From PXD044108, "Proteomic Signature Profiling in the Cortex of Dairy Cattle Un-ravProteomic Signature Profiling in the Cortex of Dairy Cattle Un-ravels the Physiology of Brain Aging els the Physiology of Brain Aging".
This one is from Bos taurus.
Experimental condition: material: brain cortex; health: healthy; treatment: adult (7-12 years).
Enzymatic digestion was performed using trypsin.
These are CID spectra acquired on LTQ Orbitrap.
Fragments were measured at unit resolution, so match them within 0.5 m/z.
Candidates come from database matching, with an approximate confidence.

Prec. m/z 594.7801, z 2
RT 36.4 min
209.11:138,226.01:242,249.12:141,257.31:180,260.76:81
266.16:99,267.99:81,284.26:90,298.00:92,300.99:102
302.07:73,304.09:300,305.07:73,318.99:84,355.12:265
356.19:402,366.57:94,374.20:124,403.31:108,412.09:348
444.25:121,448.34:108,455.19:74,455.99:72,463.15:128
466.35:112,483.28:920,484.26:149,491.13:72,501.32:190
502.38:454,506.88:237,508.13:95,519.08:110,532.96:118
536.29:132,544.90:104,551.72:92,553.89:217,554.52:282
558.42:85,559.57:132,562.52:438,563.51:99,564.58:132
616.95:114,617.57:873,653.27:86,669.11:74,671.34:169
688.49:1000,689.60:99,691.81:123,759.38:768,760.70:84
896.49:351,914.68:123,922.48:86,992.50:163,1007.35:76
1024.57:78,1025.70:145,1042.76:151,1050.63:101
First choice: EGDQAADNLQK, 0.99
Elemental formula: C47H77N15O21; Calculated mass: 1187.5418 Da; Precursor mass error: +3.2 ppm; Bonds covered: 5 of 10; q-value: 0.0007; Taxon: Bos taurus
Matched peaks:
y2-H2O: 257.31
b3-H2O: 284.26
b5-H2O: 483.28
b5: 501.32
y4: 502.38
y5: 617.57
y6: 688.49
y6 isotope: 689.60
y7: 759.38
b9-H2O: 896.49
b9: 914.68
b10-H2O: 1024.57